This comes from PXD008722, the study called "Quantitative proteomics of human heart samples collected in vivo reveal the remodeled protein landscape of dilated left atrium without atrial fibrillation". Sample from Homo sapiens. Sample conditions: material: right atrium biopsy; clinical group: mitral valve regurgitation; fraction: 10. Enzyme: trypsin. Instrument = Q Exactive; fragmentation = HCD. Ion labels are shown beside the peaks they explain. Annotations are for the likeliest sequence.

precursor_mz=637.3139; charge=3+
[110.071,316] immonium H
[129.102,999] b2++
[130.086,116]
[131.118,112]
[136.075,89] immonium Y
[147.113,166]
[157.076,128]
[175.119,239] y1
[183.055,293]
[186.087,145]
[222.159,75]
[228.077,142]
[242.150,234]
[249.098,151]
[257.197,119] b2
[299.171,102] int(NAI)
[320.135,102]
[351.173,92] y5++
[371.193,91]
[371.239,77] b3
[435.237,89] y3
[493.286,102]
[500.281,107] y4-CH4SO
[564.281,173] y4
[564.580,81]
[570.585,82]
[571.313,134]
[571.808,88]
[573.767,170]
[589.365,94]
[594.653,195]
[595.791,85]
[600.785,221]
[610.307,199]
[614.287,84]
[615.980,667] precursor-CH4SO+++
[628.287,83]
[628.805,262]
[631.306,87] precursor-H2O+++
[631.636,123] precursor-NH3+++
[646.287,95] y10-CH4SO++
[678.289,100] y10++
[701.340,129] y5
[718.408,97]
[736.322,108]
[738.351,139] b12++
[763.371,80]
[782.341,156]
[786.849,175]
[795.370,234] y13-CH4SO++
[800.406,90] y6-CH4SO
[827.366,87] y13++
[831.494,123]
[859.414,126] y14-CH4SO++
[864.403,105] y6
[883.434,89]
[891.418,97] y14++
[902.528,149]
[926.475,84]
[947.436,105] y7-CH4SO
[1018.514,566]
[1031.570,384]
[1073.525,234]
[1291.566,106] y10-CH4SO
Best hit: KKNAINTEM(+15.99)YHEIM(+15.99)R
Assignment confidence: 0.99
Calculated mass: 1908.9186 Da
Precursor mass error: +0.7 ppm
Backbone bonds with an ion: 9 of 14
Protein's organism: Homo sapiens